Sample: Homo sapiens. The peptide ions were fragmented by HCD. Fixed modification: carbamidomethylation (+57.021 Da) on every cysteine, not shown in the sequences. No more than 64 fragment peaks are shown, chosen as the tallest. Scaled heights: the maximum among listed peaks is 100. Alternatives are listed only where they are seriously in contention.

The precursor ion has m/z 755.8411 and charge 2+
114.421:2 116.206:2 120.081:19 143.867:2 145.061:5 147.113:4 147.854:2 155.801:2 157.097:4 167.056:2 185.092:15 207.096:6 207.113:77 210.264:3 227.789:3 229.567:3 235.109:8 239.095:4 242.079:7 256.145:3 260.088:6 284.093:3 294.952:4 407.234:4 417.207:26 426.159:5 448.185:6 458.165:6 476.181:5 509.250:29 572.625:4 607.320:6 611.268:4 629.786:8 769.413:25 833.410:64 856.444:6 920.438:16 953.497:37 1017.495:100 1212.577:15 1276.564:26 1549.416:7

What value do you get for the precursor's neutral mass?
Taking the proton mass 1.00728 off the m/z and then multiplying by 2 gives 1509.668 Da.

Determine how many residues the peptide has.
14 residues.

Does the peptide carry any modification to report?
Yes, as follows: oxidation on M12.

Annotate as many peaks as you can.
| m/z | ion |
|---|---|
| 147.113 | y1 |
| 407.234 | y3 |
| 607.320 | y5 |
| 833.410 | y7 |
| 417.207 | y7 2+ |
| 920.438 | y8 |
| 1017.495 | y9 |
| 509.250 | y9 2+ |
| 1276.564 | y12 |
| 235.109 | b2 |
| 769.413 | y7-CH4SO |
| 856.444 | y8-CH4SO |
| 953.497 | y9-CH4SO |
| 1212.577 | y12-CH4SO |
| 629.786 | y12-H2O 2+ |
| 476.181 | b5-H2O |
| 207.113 | a2 |
| 145.061 | internal GS |
| 157.097 | internal SP-CO |
| 185.092 | internal SP |
| 242.079 | internal DGS-H2O |
| 260.088 | internal DGS |
| 611.268 | internal PSPEAE |
| 120.081 | imm(F) |

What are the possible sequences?
SFDGSPSPEAEM(ox)LK [near certain, 99%]

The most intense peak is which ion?
Peak at m/z 1017.495, assigned y9: the last 9 residues (PSPEAEMLK), charge 1+.

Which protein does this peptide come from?
Indolethylamine N-methyltransferase (INMT, O95050), residues 26 to 39.